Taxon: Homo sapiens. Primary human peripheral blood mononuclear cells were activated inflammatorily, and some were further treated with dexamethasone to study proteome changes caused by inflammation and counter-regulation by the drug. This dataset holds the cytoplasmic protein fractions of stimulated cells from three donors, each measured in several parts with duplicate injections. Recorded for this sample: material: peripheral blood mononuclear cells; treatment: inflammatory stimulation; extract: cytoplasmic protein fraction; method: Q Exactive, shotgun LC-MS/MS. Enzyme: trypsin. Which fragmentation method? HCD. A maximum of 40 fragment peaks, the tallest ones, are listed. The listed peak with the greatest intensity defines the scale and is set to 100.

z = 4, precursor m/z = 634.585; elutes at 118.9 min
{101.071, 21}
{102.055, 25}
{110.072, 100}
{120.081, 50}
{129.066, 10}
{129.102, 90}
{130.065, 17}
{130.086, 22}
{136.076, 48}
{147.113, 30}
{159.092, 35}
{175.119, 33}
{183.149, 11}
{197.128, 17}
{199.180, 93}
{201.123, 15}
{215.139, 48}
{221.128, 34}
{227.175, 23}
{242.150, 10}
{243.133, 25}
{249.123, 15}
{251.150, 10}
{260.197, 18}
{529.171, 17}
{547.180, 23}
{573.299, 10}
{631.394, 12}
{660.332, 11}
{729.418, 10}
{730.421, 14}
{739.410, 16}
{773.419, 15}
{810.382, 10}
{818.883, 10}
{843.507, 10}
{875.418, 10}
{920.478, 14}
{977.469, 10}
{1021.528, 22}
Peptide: LIELLDSDRQEHQDLGLYHLK, probability 0.90
Formula: C112H179N31O36
Calculated monoisotopic mass: 2534.3129 Da
Bonds covered: 6 of 20
Protein: Baculoviral IAP repeat-containing protein 1 (NAIP, Q13075)
Position in protein: 756-776
Organism: Homo sapiens
Observed mass: 2534.311 Da
Residues whose order the peaks leave open: E3-L5, D6-D14, G16-H19
Explained peaks: y(1) = 147.113, y(2) = 260.197, y(6) = 730.421, y(7) = 843.507, y(16) 2+ = 977.469, b(2) = 227.175, y(1)-H2O = 129.102, y(1)-NH3 = 130.086, a(2) = 199.180, imm. Q = 101.071, imm. E = 102.055, imm. H = 110.072, imm. Y = 136.076